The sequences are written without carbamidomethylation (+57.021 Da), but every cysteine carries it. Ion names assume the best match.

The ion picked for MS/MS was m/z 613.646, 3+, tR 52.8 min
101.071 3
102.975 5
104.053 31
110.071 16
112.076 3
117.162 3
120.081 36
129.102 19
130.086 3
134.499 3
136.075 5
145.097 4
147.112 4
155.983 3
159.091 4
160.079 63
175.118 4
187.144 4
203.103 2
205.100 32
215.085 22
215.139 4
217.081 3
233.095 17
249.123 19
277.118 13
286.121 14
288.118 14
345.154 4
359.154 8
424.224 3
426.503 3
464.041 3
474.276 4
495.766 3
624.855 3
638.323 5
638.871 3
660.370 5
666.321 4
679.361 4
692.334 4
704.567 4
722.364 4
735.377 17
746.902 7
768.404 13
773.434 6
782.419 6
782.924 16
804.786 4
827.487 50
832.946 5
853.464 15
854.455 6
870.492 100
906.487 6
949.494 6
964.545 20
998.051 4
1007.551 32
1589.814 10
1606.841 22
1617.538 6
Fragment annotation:
175.12  y1 +R
474.28  y3 +K(carb)Q
773.43  y5 +WL
870.49  y6 +P
1007.55  y7 +H
624.86  y9^2+ +LQ
660.37  y10^2+ +A
768.40  y12^2+ +SE
1606.84  y13 +A
854.46  y14^2+ +T
233.10  b2 +MT
853.46  y6-NH3
495.77  y7-NH3^2+
1589.81  y13-NH3
215.09  b2-H2O
286.12  b3-H2O
205.10  a2
217.08  int(SE)
288.12  int(ASE)
359.15  int(ASEA)
101.07  immonium Q
104.05  immonium M
110.07  immonium H
159.09  immonium W
Suggested sequence: MTASEALQHPWLK(carb)QR
Conf.: very likely
Chemical formula: C80H127N25O23S
Monoisotopic mass: 1837.9257 Da
Explained intensity: 51%
Bond coverage: 10 of 14
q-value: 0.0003
Protein: Titin (Ttn, A2ASS6)
Neutral mass: 1837.916 Da

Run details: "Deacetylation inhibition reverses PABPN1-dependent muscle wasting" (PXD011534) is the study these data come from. Species sampled: Mus musculus. Muscle protein reduced (DTT), alkylated (IAA), trypsin-digested; acetyl-lysine peptides enriched with PTMScan immunoaffinity beads, C18 cleanup; one-hour gradient on Q Exactive HF, technical duplicates. Sample details: genotype: PABPN1 knockdown (shRNA); extract: acetyl-lysine peptide enrichment. Proteolysis: trypsin.